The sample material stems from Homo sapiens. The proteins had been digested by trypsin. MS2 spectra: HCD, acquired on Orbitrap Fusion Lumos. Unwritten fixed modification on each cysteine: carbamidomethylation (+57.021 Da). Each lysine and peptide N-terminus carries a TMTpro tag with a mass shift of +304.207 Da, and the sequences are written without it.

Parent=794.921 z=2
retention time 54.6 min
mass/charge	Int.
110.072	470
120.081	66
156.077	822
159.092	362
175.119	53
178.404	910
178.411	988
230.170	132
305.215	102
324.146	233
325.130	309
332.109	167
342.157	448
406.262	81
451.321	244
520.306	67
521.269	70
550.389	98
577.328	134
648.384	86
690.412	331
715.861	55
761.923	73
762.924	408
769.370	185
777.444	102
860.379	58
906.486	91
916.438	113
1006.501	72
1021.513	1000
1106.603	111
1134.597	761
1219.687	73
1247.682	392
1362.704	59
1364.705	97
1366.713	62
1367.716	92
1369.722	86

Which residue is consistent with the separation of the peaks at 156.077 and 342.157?
The peaks are 186.080 apart, matching tryptophan (W) with residue mass 186.079.

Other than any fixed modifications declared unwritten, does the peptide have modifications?
No modifications to list.

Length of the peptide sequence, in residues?
A total of 11 residues.

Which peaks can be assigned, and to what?
y1 (156.077), y2 (342.157), b1 (406.262), b2 (520.306), b3 (577.328), b4 (690.412), b5 (777.444), b6 (906.486), b7 (1021.513), b8 (1134.597), b9 (1247.682), y2-H2O (324.146), a8 (1106.603), a9 (1219.687), internal SED (332.109), imm H (110.072), imm W (159.092), tag ion (305.215)

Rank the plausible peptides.
TNGLSEDLIWH
Certainty: 99%
Other possibilities: nothing close

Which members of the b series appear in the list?
b1, b2, b3, b4, b5, b6, b7, b8 and b9.

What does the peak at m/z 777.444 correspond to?
What appears at m/z 777.444 is b5, namely the first 5 residues (TNGLS), charge 1+.